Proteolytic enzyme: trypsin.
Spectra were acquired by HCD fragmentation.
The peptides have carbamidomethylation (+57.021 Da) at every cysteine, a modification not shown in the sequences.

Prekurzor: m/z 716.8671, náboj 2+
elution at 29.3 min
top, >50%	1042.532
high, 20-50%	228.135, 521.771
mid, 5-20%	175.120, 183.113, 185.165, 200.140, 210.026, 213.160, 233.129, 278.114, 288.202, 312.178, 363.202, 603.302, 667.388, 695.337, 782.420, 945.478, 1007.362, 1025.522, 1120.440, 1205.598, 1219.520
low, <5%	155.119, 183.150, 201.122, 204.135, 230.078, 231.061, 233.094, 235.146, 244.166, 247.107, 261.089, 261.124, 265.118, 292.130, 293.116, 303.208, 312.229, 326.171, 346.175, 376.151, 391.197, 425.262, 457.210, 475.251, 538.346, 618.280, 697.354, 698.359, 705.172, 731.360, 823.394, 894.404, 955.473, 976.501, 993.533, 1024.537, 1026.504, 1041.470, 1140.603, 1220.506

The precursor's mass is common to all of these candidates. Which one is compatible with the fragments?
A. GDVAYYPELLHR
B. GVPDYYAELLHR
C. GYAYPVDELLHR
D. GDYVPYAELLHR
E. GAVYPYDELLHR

It's E: GAVYPYDELLHR. Count of matched b and y ions: 5 for A, 5 for B, 7 for C, 5 for D and 13 for E.

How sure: 99%
Fragment ions: 175.120 y1, 200.140 a3, 228.135 b3, 233.129 int(YP-CO), 261.124 int(YP), 312.178 y2, 363.202 a4, 376.151 int(PYD), 391.197 b4, 425.262 y3, 521.771 y8++, 538.346 y4, 603.302 y9++, 618.280 int(PYDEL), 667.388 y5, 731.360 int(PYDELL), 782.420 y6, 945.478 y7, 1042.532 y8, 1205.598 y9